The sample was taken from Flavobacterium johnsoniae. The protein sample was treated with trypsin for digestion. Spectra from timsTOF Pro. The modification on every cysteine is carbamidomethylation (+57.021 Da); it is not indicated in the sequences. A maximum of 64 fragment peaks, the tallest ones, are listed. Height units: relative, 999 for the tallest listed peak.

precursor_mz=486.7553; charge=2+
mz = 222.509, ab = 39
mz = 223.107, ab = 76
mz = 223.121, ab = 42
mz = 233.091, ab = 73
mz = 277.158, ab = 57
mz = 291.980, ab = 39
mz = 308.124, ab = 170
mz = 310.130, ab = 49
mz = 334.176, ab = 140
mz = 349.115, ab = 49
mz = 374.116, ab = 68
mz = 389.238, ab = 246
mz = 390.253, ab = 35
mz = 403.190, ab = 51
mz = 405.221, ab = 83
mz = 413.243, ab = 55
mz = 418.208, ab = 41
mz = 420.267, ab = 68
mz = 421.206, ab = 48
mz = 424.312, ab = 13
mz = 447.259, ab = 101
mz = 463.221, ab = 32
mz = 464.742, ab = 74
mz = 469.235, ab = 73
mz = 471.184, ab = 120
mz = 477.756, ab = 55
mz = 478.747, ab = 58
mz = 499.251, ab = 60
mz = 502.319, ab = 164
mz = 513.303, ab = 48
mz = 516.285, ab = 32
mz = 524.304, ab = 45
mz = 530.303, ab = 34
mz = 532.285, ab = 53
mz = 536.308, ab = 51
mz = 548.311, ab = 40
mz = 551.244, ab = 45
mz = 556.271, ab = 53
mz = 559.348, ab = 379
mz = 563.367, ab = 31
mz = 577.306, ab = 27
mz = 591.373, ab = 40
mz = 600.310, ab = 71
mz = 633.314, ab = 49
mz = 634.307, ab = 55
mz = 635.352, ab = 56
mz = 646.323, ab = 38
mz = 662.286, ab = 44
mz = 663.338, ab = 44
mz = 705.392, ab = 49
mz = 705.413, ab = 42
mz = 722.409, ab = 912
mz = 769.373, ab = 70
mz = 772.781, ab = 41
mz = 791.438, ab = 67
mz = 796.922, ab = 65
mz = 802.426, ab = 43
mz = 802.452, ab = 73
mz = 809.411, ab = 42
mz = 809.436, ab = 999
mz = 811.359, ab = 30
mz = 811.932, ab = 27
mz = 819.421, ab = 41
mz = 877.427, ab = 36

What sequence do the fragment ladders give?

Precursor neutral mass is 971.496 Da (m/z 486.7553, charge state 2+).

y ions in order from the C-terminus, measured from water plus a proton (19.018):
y? 389.238: +370.220 = residues not identified by this step
y? 502.319: +113.081 = L/I
y? 559.348: +57.029 = G
y? 722.409: +163.061 = Y
y? 809.436: +87.027 = S
Last y ion to whole peptide (MH+): 163.07 = Y

Sequence with mass gaps: YSYGL[370.220]. Mass does not tell L from I, so L stands for either.

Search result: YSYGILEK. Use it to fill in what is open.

370.220 = LEK (calculated 370.222)
Peptide mass: 971.496 Da (calculated).

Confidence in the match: high, 99%
Explained peaks: 223.107 (a2), 233.091 (b2-H2O), 308.124 (SYG internal), 334.176 (YGI internal), 389.238 (y3), 405.221 (y7²⁺), 421.206 (SYGI internal), 447.259 (YGIL internal), 471.184 (b4), 477.756 (prec-H2O²⁺), 502.319 (y4), 559.348 (y5), 705.392 (y6-NH3), 722.409 (y6), 791.438 (y7-H2O), 809.436 (y7)